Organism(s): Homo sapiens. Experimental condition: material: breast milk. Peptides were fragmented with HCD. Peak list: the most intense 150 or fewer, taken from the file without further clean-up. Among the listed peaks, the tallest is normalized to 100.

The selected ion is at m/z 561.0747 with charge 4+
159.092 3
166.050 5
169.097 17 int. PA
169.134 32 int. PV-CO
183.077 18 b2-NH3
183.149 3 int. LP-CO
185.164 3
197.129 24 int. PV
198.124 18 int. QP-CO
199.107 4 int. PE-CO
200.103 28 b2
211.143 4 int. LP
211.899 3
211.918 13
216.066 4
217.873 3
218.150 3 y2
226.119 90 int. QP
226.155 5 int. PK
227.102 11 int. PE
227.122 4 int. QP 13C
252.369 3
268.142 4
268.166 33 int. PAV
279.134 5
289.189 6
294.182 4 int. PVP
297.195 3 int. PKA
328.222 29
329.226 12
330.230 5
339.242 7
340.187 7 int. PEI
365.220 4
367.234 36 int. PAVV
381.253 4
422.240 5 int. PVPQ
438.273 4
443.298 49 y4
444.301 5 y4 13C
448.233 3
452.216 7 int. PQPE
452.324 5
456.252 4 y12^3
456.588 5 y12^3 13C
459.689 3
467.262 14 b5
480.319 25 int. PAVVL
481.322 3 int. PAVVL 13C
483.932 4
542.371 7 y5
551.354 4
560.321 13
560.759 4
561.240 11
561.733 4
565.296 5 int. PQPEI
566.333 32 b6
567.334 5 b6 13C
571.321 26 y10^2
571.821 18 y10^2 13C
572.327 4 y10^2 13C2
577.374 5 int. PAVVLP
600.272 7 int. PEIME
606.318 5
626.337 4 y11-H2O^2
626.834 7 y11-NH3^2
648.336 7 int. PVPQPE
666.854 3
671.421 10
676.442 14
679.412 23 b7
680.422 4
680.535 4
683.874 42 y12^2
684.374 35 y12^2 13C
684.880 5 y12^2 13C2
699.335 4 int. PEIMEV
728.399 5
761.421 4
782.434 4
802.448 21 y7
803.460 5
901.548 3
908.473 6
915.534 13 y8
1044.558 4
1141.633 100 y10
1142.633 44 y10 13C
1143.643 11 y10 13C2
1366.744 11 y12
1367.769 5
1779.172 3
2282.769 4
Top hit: AQPAVVLPVPQPEIMEVPKAK (0.99)
Mass error: +4.2 ppm
Backbone bonds with an ion: 11 of 20
Source protein: Beta-casein (CSN2, P05814)
Protein positions: 85-105
Taxon: Homo sapiens
Order not fixed by the main ion series: A1-Q2, P3-V5, P8-V9, P10-Q11, P12-E13, M15-E16, P18-K19, A20-K21